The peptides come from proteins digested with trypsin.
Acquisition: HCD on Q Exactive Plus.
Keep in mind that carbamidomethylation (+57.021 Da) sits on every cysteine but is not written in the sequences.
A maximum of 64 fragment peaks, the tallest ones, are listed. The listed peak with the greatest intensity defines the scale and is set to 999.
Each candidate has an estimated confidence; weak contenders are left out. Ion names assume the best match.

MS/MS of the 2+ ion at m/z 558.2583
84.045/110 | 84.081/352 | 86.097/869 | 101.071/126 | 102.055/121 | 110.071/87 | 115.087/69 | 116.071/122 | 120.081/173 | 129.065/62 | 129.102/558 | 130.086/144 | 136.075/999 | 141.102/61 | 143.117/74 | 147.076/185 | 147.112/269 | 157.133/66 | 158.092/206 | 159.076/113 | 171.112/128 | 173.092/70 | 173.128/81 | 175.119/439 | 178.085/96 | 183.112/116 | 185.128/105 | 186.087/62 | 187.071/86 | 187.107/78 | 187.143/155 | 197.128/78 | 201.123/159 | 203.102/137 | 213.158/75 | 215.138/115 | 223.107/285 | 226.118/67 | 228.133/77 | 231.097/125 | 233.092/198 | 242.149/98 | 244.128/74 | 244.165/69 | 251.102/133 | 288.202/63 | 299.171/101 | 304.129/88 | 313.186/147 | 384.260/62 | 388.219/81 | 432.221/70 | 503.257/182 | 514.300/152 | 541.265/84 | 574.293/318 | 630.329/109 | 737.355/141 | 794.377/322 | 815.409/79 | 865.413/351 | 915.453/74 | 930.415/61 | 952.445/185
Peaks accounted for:
* 175.119 = y1
* 432.221 = y4
* 503.257 = y5
* 574.293 = y6
* 737.355 = y7
* 794.377 = y8
* 865.413 = y9
* 952.445 = y10
* 251.102 = b2
* 158.092 = y1-NH3
* 233.092 = b2-H2O
* 304.129 = b3-H2O
* 223.107 = a2
* 136.075 = Imm-Y
Rank 1: YSAGYAAAGQ(deam)R
Match probability: 95%
Alternatives: -
Modifications: deamidation on Q10 | Chemical formula: C48H70N14O17 | Mass error: -2.1 ppm | Bond coverage: 8 of 10 | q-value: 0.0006 | Measured neutral mass: 1114.502 Da | Stretches of unproven order: A8-Q10